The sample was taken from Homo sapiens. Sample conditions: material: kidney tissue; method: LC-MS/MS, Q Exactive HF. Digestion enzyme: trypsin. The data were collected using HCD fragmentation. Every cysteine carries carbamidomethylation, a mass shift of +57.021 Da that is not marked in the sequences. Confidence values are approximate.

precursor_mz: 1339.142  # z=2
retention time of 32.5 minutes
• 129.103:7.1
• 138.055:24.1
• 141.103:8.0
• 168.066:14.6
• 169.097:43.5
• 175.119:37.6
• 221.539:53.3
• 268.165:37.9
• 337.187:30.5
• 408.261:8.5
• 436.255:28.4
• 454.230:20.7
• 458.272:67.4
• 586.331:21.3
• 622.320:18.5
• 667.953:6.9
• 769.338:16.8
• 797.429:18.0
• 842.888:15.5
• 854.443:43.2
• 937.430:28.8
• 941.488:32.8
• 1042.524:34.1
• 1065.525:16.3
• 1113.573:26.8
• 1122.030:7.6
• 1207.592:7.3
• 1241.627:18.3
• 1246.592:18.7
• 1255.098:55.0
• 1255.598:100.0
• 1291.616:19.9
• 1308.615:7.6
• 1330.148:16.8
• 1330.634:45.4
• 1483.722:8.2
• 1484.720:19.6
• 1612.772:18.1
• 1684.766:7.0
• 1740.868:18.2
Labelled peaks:
141.103: a2+
169.097: b2+
175.119: y1+
268.165: internal PAV
337.187: b4+
408.261: a5+
436.255: b5+
454.230: internal PAVGE
458.272: y4+
586.331: y5+
622.320: b7+
797.429: y7+
854.443: y8+
937.430: b10+
941.488: y9+
1042.524: y10+
1065.525: b11+
1113.573: y11+
1241.627: y12+
1246.592: y24-NH3++
1255.098: y24++
1255.598: y24++ isotope
1308.615: b13+
1330.148: p-H2O++
1330.634: p-NH3++
1483.722: y14+
1612.772: y15+
1740.868: y16+
Possible identities:
1) PAPAVGEAEDKENQQATSGPNQPSVR - 0.99
Modified residues: none | Elemental formula: C110H177N35O43 | Monoisotopic mass: 2676.2739 Da | Bond coverage: 17 of 25 | Precursor neutral mass: 2676.269 Da